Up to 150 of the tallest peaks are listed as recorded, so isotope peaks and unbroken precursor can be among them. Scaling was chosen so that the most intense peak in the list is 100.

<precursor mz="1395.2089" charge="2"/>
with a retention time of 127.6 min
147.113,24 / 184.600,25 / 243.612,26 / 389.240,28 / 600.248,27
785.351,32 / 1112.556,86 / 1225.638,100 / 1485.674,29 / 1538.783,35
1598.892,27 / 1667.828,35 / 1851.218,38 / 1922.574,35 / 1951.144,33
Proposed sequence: ILEQELRDDIPTDELEALSGYLEK
Conf.: 0.90
Other possibilities: -
Elemental formula: C122H197N29O45
Calculated monoisotopic mass: 2788.4018 Da
Mass error: +0.5 ppm
Matched intensity: 53%
Cleavages seen: 6 of 23
Protein match: Probable translation initiation factor IF-2 (infB, A0A8T5C3N7)
Protein positions: 567-590
Taxon: Haloferax volcanii
Matched peaks:
147.113	y1
389.240	y3
1112.556	b9
1225.638	b10
1538.783	b13
1667.828	b14

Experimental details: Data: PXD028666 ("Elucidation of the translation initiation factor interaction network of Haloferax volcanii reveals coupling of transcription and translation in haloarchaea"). Source species: Haloferax volcanii. Peptides were generated by digestion with trypsin. Instrument: LTQ Orbitrap Velos; fragmentation: HCD.